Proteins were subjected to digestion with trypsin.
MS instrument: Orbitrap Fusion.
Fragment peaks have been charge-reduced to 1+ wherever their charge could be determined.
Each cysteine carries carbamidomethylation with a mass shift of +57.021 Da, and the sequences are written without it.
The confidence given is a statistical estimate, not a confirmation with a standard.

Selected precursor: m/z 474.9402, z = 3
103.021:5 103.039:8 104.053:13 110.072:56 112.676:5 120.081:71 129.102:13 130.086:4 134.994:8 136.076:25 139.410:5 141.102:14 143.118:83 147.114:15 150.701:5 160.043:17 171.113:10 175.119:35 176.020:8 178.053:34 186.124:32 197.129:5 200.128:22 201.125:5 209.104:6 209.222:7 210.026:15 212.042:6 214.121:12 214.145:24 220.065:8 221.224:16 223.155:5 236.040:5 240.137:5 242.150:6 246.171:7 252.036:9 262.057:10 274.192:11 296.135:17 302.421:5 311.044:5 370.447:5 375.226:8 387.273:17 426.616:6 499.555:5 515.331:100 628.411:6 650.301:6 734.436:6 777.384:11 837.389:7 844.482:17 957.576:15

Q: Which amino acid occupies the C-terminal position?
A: R = arginine.

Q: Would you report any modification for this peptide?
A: No modification to report.

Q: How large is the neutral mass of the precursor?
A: The m/z less the proton mass (1.00728), all multiplied by 3, is 1421.799 Da.

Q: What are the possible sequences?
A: AVSAHLDTIGALVR, probability 99%

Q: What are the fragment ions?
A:
515.331 y_5
143.118 a_2
110.072 imm(H)
175.119 y_1
296.135 int SAH
387.273 y_3
844.482 y_8
957.576 y_9
777.384 b_8-H2O
274.192 y_2
171.113 b_2
242.150 int IGA
628.411 y_6
209.104 int AH
240.137 b_3-H2O

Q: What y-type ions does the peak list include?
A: y1, y2, y3, y5, y6, y8 and y9.

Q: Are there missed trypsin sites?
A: Zero missed sites.

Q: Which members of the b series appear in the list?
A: b2.

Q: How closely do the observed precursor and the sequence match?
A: m/z (calc) = 474.9403; error = -0.2 ppm.